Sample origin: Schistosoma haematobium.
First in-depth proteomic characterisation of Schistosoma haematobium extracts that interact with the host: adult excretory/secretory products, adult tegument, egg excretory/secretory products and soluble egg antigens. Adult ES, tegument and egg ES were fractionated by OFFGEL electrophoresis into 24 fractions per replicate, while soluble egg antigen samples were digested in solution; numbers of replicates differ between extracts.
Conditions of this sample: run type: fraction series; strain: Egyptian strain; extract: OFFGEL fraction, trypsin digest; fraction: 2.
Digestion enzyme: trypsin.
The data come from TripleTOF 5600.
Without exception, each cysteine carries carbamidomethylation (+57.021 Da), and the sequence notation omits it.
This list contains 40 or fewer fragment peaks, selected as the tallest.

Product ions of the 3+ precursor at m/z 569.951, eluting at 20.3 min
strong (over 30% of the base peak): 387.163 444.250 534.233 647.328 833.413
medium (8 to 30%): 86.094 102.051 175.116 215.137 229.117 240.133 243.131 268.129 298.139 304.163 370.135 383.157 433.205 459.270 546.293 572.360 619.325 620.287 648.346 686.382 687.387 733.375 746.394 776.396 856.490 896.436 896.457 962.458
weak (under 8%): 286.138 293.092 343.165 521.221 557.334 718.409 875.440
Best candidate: RDDFIVEGETLEER (favoured) or RDDFLVEGETLEER (outside chance)
Assignments, taking the likeliest candidate: [(647.33, "b5"), (387.16, "b3"), (534.23, "b4"), (833.41, "y7"), (86.09, "imm L/I"), (746.39, "b6"), (619.33, "a5"), (962.46, "y8"), (304.16, "y2"), (433.21, "y3"), (546.29, "y4"), (175.12, "y1"), (215.14, "int(TL)"), (268.13, "int(VEG-H2O)"), (229.12, "int(VE)"), (370.14, "b3-NH3"), (776.40, "y6"), (875.44, "b7"), (286.14, "int(VEG)")]